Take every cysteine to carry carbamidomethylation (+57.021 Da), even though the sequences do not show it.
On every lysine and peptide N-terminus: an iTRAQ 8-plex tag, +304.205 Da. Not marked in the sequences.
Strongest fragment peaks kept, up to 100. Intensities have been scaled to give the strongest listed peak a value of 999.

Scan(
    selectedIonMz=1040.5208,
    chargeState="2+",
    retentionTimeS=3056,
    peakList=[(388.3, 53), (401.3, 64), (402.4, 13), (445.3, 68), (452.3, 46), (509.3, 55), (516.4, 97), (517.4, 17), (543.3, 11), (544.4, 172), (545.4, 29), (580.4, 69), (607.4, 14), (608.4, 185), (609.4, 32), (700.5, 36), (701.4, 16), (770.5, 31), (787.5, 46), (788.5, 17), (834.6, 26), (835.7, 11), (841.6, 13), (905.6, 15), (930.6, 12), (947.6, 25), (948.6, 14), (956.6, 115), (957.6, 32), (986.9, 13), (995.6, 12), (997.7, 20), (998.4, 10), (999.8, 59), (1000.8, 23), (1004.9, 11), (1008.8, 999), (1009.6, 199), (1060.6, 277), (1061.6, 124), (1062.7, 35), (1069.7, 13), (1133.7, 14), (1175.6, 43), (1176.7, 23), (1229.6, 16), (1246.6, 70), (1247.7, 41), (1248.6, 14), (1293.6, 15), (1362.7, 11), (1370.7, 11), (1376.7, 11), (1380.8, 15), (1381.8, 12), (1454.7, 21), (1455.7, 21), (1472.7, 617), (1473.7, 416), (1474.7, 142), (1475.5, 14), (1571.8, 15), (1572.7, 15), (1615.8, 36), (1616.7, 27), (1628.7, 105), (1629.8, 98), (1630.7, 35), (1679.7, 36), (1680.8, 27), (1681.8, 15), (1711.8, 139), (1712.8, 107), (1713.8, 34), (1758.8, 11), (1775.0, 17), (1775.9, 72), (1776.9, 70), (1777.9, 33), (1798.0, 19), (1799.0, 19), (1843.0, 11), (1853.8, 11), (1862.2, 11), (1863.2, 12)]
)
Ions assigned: 401.3 (y3), 516.4 (y4), 700.5 (y6), 787.5 (y7), 947.6 (y8), 1060.6 (y9), 1175.6 (y10), 1246.6 (y11), 1472.7 (y13), 1628.7 (y15), 452.3 (b1), 509.3 (b2), 608.4 (b3), 834.6 (b5), 1293.6 (b9), 1679.7 (b13), 770.5 (y7-17), 1454.7 (y13-18), 1455.7 (y13-17), 1775.9 (b14-17), 580.4 (a3), 402.4 (y3 M+1), 517.4 (y4 M+1), 609.4 (b3 M+1), 701.4 (y6 M+1), 788.5 (y7 M+1), 835.7 (b5 M+1), 948.6 (y8 M+1), 1061.6 (y9 M+1), 1176.7 (y10 M+1), 1247.7 (y11 M+1), 1473.7 (y13 M+1), 1629.8 (y15 M+1), 1680.8 (b13 M+1), 1776.9 (b14-17 M+1)
Sequence: M[Oxidation]GVPEADLCSPSDLLR
Assignment confidence: 0.99
Modified residues: oxidation on M1 | Elemental formula: C80[13C]7H146N23[15N]O30S2 | Calculated monoisotopic mass: 2079.0283 Da | Precursor error: -0.6 ppm | Share of listed intensity explained: 51%

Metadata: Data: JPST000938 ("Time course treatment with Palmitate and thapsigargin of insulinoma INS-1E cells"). Biological source: Rattus rattus. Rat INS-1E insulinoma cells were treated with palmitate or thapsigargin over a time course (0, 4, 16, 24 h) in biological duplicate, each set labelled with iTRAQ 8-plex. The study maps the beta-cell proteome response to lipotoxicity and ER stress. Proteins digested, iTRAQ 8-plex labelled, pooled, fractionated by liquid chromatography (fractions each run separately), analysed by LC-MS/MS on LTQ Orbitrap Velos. Experimental condition: material: INS-1E insulinoma cells; strain: INS-1E. The protease used was trypsin. For these measurements the instrument was LTQ Orbitrap Velos and fragmentation was done by CID. The fragment scans are low resolution (about ±0.5 m/z).